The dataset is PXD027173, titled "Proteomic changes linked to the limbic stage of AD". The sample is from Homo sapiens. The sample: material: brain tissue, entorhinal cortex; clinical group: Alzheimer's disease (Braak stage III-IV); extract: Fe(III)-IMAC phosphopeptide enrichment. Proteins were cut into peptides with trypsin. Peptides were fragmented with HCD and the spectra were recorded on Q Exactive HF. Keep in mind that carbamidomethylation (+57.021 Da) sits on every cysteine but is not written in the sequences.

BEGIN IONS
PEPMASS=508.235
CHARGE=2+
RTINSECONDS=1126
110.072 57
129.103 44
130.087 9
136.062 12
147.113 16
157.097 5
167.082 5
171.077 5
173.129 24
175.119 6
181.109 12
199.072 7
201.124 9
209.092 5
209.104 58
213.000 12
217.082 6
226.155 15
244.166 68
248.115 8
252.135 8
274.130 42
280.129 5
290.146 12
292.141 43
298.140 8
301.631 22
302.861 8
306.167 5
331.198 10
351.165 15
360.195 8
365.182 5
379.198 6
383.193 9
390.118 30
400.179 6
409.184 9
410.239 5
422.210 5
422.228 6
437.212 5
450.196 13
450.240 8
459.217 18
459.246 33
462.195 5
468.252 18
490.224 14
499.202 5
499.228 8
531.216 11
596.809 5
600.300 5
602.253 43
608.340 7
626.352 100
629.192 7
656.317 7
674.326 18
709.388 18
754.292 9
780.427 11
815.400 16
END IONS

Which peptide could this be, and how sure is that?
* HAT[Phospho]PPSTPK (confidence 99%)

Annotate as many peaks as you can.
H immonium at 110.072 | y1-H2O+ at 129.103 | y1-NH3+ at 130.087 | y1+ at 147.113 | a2+ at 181.109 | b2+ at 209.104 | y2-H2O+ at 226.155 | y2+ at 244.166 | b3-H3PO4+ at 292.141 | PPST internal at 383.193 | b3+ at 390.118 | precursor-H3PO4++ at 459.246 | precursor-H2O++ at 499.228 | y6-H2O+ at 608.340 | y6+ at 626.352 | b7-H3PO4+ at 674.326 | y7-H3PO4+ at 709.388 | b7-H2O+ at 754.292 | y8-H3PO4+ at 780.427